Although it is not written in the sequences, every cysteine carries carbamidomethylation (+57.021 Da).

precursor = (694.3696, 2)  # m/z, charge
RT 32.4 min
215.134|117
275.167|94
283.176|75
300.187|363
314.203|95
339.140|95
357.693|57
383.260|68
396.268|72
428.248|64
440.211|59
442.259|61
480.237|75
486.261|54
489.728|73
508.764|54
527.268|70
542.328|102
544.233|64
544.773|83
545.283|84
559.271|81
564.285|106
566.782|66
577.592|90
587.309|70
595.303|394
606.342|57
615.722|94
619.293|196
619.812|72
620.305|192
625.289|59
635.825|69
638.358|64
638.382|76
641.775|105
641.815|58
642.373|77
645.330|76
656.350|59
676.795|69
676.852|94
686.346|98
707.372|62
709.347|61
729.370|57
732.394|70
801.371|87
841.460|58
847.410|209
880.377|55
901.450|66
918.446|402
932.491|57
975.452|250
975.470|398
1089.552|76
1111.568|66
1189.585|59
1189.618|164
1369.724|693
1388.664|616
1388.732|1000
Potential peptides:
- VVTLGADLTQDQK [0.99]
Formula: C59H102N16O22
Theoretical neutral mass: 1386.7355 Da
Precursor mass error: -7.8 ppm
Explained intensity: 31%
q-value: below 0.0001
Measured neutral mass: 1386.725 Da
Assigned peaks: {"y2": 275.167, "b3": 300.187, "internal-VTL": 314.203, "y6-H2O^2": 357.693, "y10^2": 544.773, "y11^2": 595.303, "y5": 619.293, "y12-H2O^2": 635.825, "b7-H2O": 638.358, "b7": 656.350, "y6": 732.394, "y7": 847.410, "y8": 918.446, "y9": 975.470, "y11": 1189.618}

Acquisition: Protease for the digest: trypsin.